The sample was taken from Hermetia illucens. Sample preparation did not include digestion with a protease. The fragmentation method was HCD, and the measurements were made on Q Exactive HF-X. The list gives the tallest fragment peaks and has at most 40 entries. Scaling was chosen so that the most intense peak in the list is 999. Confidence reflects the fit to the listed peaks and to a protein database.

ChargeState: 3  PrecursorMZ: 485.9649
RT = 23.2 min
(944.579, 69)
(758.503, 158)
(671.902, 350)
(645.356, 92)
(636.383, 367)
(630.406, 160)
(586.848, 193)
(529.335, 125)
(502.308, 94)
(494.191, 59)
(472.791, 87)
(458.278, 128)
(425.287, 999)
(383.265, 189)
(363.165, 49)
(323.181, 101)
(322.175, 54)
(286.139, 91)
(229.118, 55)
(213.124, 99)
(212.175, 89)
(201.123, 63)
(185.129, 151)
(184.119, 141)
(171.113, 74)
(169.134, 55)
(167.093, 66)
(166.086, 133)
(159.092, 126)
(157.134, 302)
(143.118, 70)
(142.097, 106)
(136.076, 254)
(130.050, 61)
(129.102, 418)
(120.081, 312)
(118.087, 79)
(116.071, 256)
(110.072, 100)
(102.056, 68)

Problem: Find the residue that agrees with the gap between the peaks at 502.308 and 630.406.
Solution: Gap: 128.098 | Match: lysine (K) | Residue mass: 128.095

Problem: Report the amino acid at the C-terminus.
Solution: Glutamine, Q.

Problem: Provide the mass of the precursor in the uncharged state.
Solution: Multiplying (m/z − 1.00728) by 3 gives a neutral mass of 1454.873 Da.

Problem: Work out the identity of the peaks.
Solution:
| m/z | ion |
|---|---|
| 502.31 | y4 |
| 630.41 | y5 |
| 758.50 | y6 |
| 944.58 | y7 |
| 472.79 | y7(2+) |
| 529.34 | y8(2+) |
| 586.85 | y9(2+) |
| 636.38 | y10(2+) |
| 671.90 | y11(2+) |
| 185.13 | b2 |
| 130.05 | y1-NH3 |
| 157.13 | a2 |
| 286.14 | int AVD |
| 159.09 | W immonium |

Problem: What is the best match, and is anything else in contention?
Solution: LAVDLWKKKRAQ
Conf.: very strong

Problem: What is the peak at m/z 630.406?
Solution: Ion y5 is the peak at m/z 630.406: the last 5 residues (KKRAQ), charge 1+.

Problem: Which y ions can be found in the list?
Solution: y4, y5, y6, y7, y8, y9, y10 and y11.

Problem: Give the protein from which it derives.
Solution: Uncharacterized protein (HERILL_LOCUS3990, A0A7R8UHR6), residues 93 to 104; it is shared, with other genes numbering 1.

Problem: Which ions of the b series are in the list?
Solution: b2.